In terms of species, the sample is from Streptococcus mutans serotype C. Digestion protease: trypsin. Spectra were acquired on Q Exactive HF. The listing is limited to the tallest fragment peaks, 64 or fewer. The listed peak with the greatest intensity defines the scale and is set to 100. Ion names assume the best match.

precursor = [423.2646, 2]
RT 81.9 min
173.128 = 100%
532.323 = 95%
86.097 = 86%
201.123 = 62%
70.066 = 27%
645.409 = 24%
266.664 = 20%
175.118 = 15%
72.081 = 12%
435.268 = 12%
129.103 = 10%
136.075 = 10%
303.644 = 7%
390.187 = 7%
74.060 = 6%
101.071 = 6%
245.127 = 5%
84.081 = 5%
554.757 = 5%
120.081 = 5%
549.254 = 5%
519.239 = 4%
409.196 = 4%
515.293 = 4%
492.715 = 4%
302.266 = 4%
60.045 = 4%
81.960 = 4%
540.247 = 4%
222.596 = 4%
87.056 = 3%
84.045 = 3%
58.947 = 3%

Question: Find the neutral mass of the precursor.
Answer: Result 844.515 Da; calc: (m/z − 1.00728) × 2.

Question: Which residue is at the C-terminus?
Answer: Arginine (R).

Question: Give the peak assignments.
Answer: 175.118 [y1 +R], 435.268 [y3 +FI], 532.323 [y4 +P], 266.664 [y4^2], 645.409 [y5 +L], 201.123 [b2 +SL], 515.293 [y4-NH3], 60.045 [a1], 173.128 [a2], 245.127 [internal-PF], 70.066 [imm P], 86.097 [imm L/I], 120.081 [imm F]

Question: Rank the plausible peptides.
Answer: {"SLLPFIR": "very likely"}

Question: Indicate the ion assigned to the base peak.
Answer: At m/z 173.128: a2, corresponding to the first 2 residues (SL), charge 1+, minus CO.

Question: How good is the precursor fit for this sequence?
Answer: Computed m/z 423.2658, giving -2.9 ppm error.